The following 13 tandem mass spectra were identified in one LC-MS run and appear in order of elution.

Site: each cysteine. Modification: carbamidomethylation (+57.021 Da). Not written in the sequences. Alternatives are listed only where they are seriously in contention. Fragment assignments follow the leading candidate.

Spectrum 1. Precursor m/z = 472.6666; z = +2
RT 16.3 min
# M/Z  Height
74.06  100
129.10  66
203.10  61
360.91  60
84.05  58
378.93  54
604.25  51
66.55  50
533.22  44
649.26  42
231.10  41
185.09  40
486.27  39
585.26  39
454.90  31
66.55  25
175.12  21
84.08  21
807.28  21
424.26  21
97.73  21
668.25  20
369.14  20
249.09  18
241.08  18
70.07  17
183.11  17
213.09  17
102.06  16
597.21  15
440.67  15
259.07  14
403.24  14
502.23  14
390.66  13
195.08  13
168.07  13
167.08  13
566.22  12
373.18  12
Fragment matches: 175.12 = y1, 597.21 = y4, 668.25 = y5, 533.22 = y4-CH4SO, 604.25 = y5-CH4SO, 213.09 = b2-CH4SO, 259.07 = b2-H2O, 249.09 = a2, 440.67 = precursor-CH4SO++, 84.05 = immonium E-H2O, 102.06 = immonium E
Sequences that fit:
1) M[+15.9949]EACM[+15.9949]DR [very likely]

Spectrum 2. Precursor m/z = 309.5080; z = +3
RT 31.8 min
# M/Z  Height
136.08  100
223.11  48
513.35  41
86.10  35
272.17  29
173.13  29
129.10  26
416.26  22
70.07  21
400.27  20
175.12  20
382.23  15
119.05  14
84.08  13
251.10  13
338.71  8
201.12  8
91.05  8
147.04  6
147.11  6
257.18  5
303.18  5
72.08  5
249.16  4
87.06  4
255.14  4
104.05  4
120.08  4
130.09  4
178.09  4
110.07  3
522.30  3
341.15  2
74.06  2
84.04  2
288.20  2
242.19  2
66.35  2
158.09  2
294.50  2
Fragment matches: 175.12 = y1, 272.17 = y2, 400.27 = y3, 513.35 = y4, 257.18 = y4++, 338.71 = y5++, 382.23 = y6++, 251.10 = b2, 158.09 = y1-NH3, 255.14 = y2-NH3, 223.11 = a2, 242.19 = internal LK, 70.07 = immonium P, 84.08 = immonium K-NH3, 86.10 = immonium L/I, 136.08 = immonium Y
Sequences that fit:
1) YSYLKPR [near certain]

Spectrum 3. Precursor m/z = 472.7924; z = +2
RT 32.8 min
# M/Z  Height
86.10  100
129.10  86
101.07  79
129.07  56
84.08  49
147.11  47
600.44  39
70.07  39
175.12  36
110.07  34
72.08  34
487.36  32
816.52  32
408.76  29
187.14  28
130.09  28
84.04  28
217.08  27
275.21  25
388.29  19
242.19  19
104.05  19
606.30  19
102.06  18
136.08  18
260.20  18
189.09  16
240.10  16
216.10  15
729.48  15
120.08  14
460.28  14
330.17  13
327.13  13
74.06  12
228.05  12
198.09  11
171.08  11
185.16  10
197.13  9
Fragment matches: 147.11 = y1, 275.21 = y2, 388.29 = y3, 487.36 = y4, 600.44 = y5, 729.48 = y6, 816.52 = y7, 408.76 = y7++, 129.07 = b2, 216.10 = b3, 129.10 = y1-H2O, 130.09 = y1-NH3, 198.09 = b3-H2O, 327.13 = b4-H2O, 101.07 = a2, 189.09 = internal SE-CO, 217.08 = internal SE, 242.19 = internal LK, 330.17 = internal SEI, 72.08 = immonium V, 84.04 = immonium E-H2O, 84.08 = immonium K-NH3, 86.10 = immonium L/I, 102.06 = immonium E
Sequences that fit:
1) GASEIVLKK [near certain]

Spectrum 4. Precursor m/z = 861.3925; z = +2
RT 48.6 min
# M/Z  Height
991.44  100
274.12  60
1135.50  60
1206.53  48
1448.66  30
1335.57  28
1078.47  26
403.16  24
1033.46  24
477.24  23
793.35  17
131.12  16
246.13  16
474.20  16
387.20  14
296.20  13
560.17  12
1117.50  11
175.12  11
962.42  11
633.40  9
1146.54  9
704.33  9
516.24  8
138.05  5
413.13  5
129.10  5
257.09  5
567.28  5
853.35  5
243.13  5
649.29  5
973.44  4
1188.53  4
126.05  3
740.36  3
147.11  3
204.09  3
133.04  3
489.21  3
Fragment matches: 175.12 = y1, 477.24 = y4, 649.29 = y6, 793.35 = y8, 991.44 = y10, 1078.47 = y11, 1135.50 = y12, 1206.53 = y13, 1335.57 = y14, 1448.66 = y15, 274.12 = b2, 387.20 = b3, 516.24 = b4, 973.44 = y10-H2O, 1188.53 = y13-H2O, 246.13 = a2, 243.13 = internal LE, 403.16 = internal CLE, 474.20 = internal CLEA, 133.04 = immonium C(cam)
Sequences that fit:
1) ICLEAGSPTGSGDQSSR [near certain]

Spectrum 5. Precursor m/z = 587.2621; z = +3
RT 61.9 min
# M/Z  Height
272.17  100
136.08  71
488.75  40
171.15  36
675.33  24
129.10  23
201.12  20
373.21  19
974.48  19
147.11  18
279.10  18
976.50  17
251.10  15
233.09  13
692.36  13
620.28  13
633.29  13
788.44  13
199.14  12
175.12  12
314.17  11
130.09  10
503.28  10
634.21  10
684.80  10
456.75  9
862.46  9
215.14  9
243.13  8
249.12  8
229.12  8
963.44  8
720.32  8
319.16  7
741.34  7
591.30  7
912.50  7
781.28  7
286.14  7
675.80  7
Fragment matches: 147.11 = y1, 373.21 = y3, 720.32 = y6, 963.44 = y8, 620.28 = y10++, 684.80 = y11++, 741.34 = y12++, 279.10 = b2, 129.10 = y1-H2O, 130.09 = y1-NH3, 675.80 = y11-H2O++, 251.10 = a2, 136.08 = immonium Y
Sequences that fit:
1) YDIEFEDKEM[+15.9949]APEK [near certain]

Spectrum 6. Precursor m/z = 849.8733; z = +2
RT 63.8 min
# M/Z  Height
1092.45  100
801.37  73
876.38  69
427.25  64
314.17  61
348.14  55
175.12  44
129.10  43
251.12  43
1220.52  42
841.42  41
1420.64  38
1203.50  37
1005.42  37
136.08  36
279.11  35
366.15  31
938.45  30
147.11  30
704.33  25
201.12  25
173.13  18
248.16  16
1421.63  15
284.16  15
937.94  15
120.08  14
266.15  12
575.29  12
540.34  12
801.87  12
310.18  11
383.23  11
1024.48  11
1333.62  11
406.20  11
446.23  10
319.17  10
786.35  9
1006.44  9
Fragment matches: 175.12 = y1, 319.17 = y3, 575.29 = y5, 704.33 = y6, 876.38 = y8, 1005.42 = y9, 1092.45 = y10, 1220.52 = y11, 1333.62 = y12, 1420.64 = y13, 279.11 = b2, 366.15 = b3, 1203.50 = y11-NH3, 348.14 = b3-H2O, 251.12 = a2, 173.13 = internal SL-CO, 201.12 = internal SL, 120.08 = immonium F
Sequences that fit:
1) MFSLQSEGDEQQGSR [near certain]

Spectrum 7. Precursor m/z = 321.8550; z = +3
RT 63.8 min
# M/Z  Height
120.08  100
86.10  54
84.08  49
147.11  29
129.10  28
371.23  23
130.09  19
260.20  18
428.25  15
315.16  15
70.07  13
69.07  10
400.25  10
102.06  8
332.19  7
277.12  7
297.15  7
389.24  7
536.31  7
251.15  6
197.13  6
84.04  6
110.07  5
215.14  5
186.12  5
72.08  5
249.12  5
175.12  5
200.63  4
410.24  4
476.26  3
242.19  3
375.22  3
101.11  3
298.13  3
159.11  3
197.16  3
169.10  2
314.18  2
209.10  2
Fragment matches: 147.11 = y1, 260.20 = y2, 389.24 = y3, 536.31 = y4, 186.12 = b2, 315.16 = b3, 428.25 = b4, 129.10 = y1-H2O, 130.09 = y1-NH3, 242.19 = y2-H2O, 371.23 = y3-H2O, 169.10 = b2-NH3, 297.15 = b3-H2O, 410.24 = b4-H2O, 101.11 = a1, 400.25 = a4, 249.12 = internal FE-CO, 277.12 = internal FE, 84.04 = immonium E-H2O, 84.08 = immonium K-NH3, 86.10 = immonium L/I, 102.06 = immonium E, 120.08 = immonium F
Sequences that fit:
1) KGEIFELK [near certain]

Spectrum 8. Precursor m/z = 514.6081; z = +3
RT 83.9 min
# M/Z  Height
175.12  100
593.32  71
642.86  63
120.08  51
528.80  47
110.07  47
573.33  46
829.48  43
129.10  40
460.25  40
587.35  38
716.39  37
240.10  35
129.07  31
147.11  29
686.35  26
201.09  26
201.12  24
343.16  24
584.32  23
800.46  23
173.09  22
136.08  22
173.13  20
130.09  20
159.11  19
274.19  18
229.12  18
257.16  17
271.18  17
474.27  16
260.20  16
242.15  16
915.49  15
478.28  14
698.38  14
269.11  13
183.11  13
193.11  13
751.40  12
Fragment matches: 175.12 = y1, 478.28 = y7++, 528.80 = y8++, 593.32 = y9++, 642.86 = y10++, 584.32 = y9-H2O++, 698.38 = y11-NH3++, 240.10 = b2-H2O
Sequences that fit:
1) EQVETLRPWIDR [very likely]
Probable co-eluting peptide: LDNLLGEVR (2+), giving 229.12 = b2, 274.19 = y2, 343.16 = b3, 460.25 = y4, 573.33 = y5, 800.46 = y7, 915.49 = y8

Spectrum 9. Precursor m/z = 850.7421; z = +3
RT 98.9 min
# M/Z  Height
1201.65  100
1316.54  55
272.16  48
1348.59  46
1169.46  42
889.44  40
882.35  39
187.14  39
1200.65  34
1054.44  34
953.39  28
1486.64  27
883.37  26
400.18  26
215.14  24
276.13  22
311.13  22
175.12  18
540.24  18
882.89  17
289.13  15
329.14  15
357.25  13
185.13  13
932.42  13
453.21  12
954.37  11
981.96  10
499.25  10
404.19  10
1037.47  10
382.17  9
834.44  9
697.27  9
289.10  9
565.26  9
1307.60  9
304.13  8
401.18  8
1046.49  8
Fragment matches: 565.26 = y5, 889.44 = y8, 1348.59 = y12, 882.89 = y16++, 932.42 = y17++, 981.96 = y18++, 185.13 = b2, 1037.47 = y19-NH3++
Sequences that fit:
1) ALFQQVVGACKPCSDPNLSMAEK [very likely]

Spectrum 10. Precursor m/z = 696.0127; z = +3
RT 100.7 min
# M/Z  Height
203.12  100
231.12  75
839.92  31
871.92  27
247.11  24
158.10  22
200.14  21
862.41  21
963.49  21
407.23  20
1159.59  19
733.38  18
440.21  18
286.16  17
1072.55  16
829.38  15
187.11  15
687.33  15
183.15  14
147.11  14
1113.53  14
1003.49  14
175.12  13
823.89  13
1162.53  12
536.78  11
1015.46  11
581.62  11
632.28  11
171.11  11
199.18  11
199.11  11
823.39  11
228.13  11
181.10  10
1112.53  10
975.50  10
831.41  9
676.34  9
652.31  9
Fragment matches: 147.11 = y1, 407.23 = y3, 652.31 = y10++, 823.39 = y14++, 871.92 = y15++, 581.62 = y15+++, 231.12 = b2, 1003.49 = y8-CH4SO, 839.92 = y15-CH4SO++, 203.12 = a2, 228.13 = internal GGI, 440.21 = internal PGGID, 823.89 = y14++ isotope
Sequences that fit:
1) MVIPGGIDVHTHFQM[+15.9949]PYK [very likely]
Probable co-eluting peptide: MVSPIESAEDLAK (2+), giving 733.38 = y7, 862.41 = y8, 975.50 = y9, 1072.55 = y10, 1159.59 = y11

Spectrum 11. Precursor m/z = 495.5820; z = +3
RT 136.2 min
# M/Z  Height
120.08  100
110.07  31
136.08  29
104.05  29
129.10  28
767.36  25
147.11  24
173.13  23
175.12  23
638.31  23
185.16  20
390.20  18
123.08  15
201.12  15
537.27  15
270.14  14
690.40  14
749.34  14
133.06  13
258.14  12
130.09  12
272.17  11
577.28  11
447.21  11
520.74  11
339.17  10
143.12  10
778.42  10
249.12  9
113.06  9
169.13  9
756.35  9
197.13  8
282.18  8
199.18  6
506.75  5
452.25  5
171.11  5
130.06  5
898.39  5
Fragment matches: 147.11 = y1, 390.20 = y3, 537.27 = y4, 638.31 = y5, 767.36 = y6, 898.39 = y7, 129.10 = y1-H2O, 130.09 = y1-NH3, 258.14 = y2-H2O, 749.34 = y6-H2O, 270.14 = b3-H2O, 173.13 = internal SL-CO, 201.12 = internal SL, 249.12 = internal TF, 104.05 = immonium M, 120.08 = immonium F
Sequences that fit:
1) SSLVSLMETFNEK [near certain]

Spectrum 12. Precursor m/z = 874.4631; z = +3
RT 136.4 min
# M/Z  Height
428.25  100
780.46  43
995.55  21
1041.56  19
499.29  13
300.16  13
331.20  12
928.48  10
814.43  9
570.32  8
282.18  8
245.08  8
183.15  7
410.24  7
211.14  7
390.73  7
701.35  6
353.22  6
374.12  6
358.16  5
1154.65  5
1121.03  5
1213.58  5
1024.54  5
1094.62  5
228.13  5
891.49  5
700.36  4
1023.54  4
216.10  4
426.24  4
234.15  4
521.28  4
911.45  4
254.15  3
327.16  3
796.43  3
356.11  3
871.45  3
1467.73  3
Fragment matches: 234.15 = y2, 331.20 = y3, 428.25 = y4, 499.29 = y5, 570.32 = y6, 780.46 = y8, 390.73 = y8++, 995.55 = y10, 1094.62 = y11, 1467.73 = y14, 701.35 = b7, 814.43 = b8, 928.48 = b9, 1041.56 = b10, 410.24 = y4-H2O, 891.49 = y9-NH3, 327.16 = b4-H2O, 911.45 = b9-NH3, 1023.54 = b10-H2O, 1024.54 = b10-NH3, 183.15 = internal PL-CO, 211.14 = internal PL, 216.10 = internal SQ, 228.13 = internal LN, 245.08 = internal ED, 282.18 = internal PLA, 353.22 = internal PLAA, 356.11 = internal EDE-H2O, 358.16 = internal IED, 374.12 = internal EDE
Sequences that fit:
1) VASSVEQLNIIEDEVSQPLAAPPSK [near certain]

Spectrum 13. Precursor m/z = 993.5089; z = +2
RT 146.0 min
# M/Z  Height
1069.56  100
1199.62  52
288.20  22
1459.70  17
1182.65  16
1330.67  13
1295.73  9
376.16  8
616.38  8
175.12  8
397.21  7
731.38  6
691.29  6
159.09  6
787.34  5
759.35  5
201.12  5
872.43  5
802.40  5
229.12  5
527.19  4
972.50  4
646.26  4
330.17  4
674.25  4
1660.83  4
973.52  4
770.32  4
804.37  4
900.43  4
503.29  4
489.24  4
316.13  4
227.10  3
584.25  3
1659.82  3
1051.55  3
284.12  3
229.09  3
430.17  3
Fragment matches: 175.12 = y1, 288.20 = y2, 802.40 = y8, 972.50 = y10, 1069.56 = y11, 1182.65 = y12, 1295.73 = y13, 316.13 = b2, 430.17 = b3, 691.29 = b5, 804.37 = b6, 1051.55 = y11-H2O, 527.19 = b4-NH3, 674.25 = b5-NH3, 787.34 = b6-NH3, 900.43 = b7-NH3, 201.12 = internal DL-CO, 229.09 = internal NN, 229.12 = internal DL, 376.16 = internal NNF, 489.24 = internal NNFL, 159.09 = immonium W
Sequences that fit:
1) WENNFLIPGLASGSPDLR [near certain]

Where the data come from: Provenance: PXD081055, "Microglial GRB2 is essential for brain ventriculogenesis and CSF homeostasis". The sample is from Mus musculus. Experimental condition: material: whole brain; genotype: microglia-specific Grb2 knockout (Cx3cr1-Cre Grb2 fl/fl); health: hydrocephalus. The protease used was trypsin. Data were collected with HCD fragmentation on Q Exactive Plus.